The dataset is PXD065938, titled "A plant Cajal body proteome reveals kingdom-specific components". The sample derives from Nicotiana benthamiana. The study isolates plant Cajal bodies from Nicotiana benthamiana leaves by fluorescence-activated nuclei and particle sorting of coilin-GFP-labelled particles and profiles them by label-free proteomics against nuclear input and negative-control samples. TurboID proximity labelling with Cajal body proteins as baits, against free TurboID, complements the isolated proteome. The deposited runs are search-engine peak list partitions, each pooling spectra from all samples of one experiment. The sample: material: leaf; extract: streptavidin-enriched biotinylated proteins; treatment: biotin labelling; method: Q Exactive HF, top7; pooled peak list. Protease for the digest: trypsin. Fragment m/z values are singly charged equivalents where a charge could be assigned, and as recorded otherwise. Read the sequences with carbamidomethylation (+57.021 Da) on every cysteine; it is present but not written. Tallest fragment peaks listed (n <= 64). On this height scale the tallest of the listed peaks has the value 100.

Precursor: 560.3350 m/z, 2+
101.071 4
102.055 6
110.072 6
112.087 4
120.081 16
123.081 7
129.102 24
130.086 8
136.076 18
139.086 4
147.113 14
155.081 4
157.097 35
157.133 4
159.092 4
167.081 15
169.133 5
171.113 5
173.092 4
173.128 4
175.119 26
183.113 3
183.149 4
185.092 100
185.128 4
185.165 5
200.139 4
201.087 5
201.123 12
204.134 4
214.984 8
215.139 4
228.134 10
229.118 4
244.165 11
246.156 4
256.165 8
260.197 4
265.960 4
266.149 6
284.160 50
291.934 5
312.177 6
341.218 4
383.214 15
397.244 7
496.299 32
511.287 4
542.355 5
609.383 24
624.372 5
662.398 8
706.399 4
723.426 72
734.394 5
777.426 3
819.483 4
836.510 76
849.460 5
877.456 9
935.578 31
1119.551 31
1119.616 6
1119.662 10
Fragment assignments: 185.09 is b2, 836.51 is y7, 723.43 is y6, 284.16 is b3, 157.10 is a2, 496.30 is y4, 935.58 is y8, 175.12 is y1, 609.38 is y5, 383.21 is y3, 167.08 is b2-H2O, 1119.66 is precursor, 228.13 is internal IN, 256.17 is a3, 397.24 is b4, 110.07 is immonium H, 312.18 is y2, 266.15 is b3-H2O, 171.11 is internal AV, 624.37 is b6, 819.48 is y7-NH3, 706.40 is y6-NH3, 341.22 is internal INI, 511.29 is b5, 157.13 is internal LA-CO, 185.13 is internal LA, 200.14 is internal IN-CO, 112.09 is immonium R-NH3
Candidates: {"(+42.01)-AAVINILAHR": 0.85, "none of these": 0.15}
Modified residues: acetylation on the N-terminus; Theoretical neutral mass: 1118.6560 Da; Precursor mass error: -0.5 ppm; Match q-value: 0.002; Measured neutral mass: 1118.655 Da; Residues whose order the peaks leave open: A1-A2